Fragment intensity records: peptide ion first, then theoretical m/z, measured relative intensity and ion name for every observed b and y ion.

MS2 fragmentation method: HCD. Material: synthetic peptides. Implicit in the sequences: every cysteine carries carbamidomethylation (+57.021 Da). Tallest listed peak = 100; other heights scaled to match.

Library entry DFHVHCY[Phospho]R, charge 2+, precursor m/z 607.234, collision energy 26
175.119 6 y1
400.162 66 b3
407.657 5 y5^2
418.149 3 y2
476.186 100 y6^2
499.230 31 b4
549.721 86 y7^2
578.179 24 y3
636.289 7 b5
715.238 99 y4
796.320 2 b6
814.307 52 y5
951.365 5 y6
1039.349 3 b7

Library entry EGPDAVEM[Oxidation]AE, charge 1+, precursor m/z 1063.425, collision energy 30
219.098 30 y2
284.124 67 b3
366.133 58 y3
399.151 12 b4
470.188 100 b5
495.176 48 y4
569.257 98 b6
594.244 20 y5
698.299 48 b7
845.335 20 b8
877.361 30 y8
916.372 18 b9

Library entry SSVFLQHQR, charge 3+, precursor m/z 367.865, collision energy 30
175.071 22 b2
175.119 27 y1
220.622 8 y3^2
284.651 5 y4^2
303.178 26 y2
341.193 28 y5^2
414.727 60 y6^2
440.236 72 y3
464.262 7 y7^2
507.778 1 y8^2
568.295 100 y4
681.379 81 y5
828.448 42 y6

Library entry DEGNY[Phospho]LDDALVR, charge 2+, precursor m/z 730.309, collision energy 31
175.119 45 y1
245.077 25 b2
274.187 29 y2
302.098 6 b3
387.271 20 y3
458.309 31 y4
573.336 40 y5
579.763 6 y9^2
608.274 19 y10^2
659.171 17 b5
688.362 92 y6
801.446 100 y7
1044.476 63 y8
1158.519 11 y9
1215.541 27 y10

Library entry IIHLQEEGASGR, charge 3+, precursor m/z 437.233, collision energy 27
160.090 1 y3^2
175.119 6 y1
195.608 2 y4^2
224.119 1 y5^2
227.175 1 b2
232.140 7 y2
303.192 3 b5^2
319.172 32 y3
364.234 15 b3
367.713 5 b6^2
390.210 12 y4
432.235 2 b7^2
447.231 62 y5
477.318 6 b4
542.263 4 y10^2
576.274 13 y6
598.805 100 y11^2
605.377 11 b5
705.316 4 y7
734.420 12 b6
863.462 2 b7
920.484 3 b8
946.459 1 y9

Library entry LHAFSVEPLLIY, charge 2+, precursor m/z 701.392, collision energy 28
182.081 17 y1
251.150 7 b2
295.165 55 y2
322.187 5 b3
392.703 5 b7^2
408.249 3 y3
441.229 64 b8^2
469.256 6 b4
497.771 38 b9^2
554.313 44 b10^2
556.288 4 b5
610.856 6 b11^2
618.386 11 y5
655.356 15 b6
784.399 69 b7
881.452 3 b8
994.536 97 b9
1080.598 3 y9
1107.620 100 b10
1220.704 6 b11